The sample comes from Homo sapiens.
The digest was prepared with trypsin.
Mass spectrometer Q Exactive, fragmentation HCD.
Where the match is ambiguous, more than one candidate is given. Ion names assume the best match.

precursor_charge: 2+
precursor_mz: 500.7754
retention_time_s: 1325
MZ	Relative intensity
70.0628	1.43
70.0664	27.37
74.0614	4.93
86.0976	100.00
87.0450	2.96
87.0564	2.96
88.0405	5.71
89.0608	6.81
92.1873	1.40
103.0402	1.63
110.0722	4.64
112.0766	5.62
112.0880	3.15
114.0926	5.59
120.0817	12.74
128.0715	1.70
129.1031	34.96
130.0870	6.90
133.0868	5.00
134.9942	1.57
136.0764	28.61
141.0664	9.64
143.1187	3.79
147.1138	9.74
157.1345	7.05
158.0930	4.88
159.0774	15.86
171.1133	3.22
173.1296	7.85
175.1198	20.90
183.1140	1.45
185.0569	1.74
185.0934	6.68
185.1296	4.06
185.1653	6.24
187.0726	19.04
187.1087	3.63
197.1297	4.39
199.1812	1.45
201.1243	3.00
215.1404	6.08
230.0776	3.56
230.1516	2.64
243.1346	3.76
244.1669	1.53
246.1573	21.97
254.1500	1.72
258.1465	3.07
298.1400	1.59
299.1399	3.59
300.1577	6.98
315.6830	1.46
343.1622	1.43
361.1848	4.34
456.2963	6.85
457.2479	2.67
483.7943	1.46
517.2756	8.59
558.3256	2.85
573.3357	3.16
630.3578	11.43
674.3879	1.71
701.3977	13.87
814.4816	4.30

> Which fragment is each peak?
175.1198 y1 +R | 246.1573 y2 +A | 361.1848 y3 +D | 517.2756 y4 +K(fo) | 630.3578 y5 +L | 315.6830 y5²⁺ | 701.3977 y6 +A | 814.4816 y7 +L | 187.0726 b2 +GE | 300.1577 b3 +L | 158.0930 y1-NH3 | 159.0774 a2 | 157.1345 internal-LA-CO | 185.1296 internal-LA | 215.1404 internal-EL-CO | 243.1346 internal-EL | 343.1622 internal-K(fo)DA | 86.0976 Imm-L/I | 88.0405 Imm-D | 112.0880 Imm-R-NH3

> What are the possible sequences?
GELALK(fo)DAR [strong]

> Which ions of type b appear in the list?
b2 and b3.

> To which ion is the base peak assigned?
m/z: 86.0976 | Ion: Imm-L/I | Description: the immonium ion of leucine or isoleucine

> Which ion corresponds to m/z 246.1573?
At m/z 246.1573: y2, corresponding to the last 2 residues (AR), charge 1+.